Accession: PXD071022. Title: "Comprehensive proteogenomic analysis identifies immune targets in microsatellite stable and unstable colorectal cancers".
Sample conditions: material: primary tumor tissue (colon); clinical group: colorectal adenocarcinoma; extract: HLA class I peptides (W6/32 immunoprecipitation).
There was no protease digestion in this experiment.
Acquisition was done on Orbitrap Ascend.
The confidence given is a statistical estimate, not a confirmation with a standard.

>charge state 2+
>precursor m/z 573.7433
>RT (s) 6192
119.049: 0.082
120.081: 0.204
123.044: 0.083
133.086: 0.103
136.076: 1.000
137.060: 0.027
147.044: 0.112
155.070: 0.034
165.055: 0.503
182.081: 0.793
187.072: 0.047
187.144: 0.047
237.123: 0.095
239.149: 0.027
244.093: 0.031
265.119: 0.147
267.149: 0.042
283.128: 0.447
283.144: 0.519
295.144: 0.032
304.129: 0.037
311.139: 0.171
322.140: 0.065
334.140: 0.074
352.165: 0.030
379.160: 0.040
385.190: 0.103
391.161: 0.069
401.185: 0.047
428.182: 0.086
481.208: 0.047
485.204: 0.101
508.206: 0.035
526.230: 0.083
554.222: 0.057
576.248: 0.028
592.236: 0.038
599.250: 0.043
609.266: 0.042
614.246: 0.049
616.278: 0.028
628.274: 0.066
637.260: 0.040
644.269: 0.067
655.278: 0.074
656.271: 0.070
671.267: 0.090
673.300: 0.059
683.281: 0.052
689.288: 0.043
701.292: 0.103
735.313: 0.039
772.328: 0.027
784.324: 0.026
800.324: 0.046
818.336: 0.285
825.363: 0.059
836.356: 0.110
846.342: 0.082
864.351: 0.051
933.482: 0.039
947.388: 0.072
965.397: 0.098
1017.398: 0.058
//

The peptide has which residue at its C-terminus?
Tyrosine, symbol Y.

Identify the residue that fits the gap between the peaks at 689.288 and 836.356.
A gap of 147.068 fits phenylalanine (F), residue mass 147.068.

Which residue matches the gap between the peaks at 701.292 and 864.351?
Between the peaks lies a gap of 163.059, matching tyrosine (Y), for which the residue mass is 163.063.

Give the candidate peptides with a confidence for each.
1) YFFGEGYTY: very high, 99%

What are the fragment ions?
136.076 imm. Y | 182.081 y1 | 283.144 a2 | 283.128 y2 | 818.336 y7-H2O | 120.081 imm. F | 311.139 b2 | 265.119 y2-H2O | 836.356 y7 | 701.292 b6 | 485.204 y4-H2O | 965.397 b8 | 671.267 y6-H2O | 428.182 y3-H2O | 846.342 b7-H2O | 334.140 internal-FGE | 947.388 b8-H2O | 391.161 internal-FGEG | 644.269 b5 | 322.140 internal-GYT | 673.300 a6 | 683.281 b6-H2O | 864.351 b7 | 614.246 y5-H2O | 187.072 internal-GE | 481.208 internal-FFGE | 689.288 y6 | 267.149 internal-FF-CO | 304.129 internal-GYT-H2O | 295.144 internal-FF | 244.093 internal-GEG | 352.165 internal-FFG | 616.278 a5

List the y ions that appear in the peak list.
y1, y2, y6 and y7.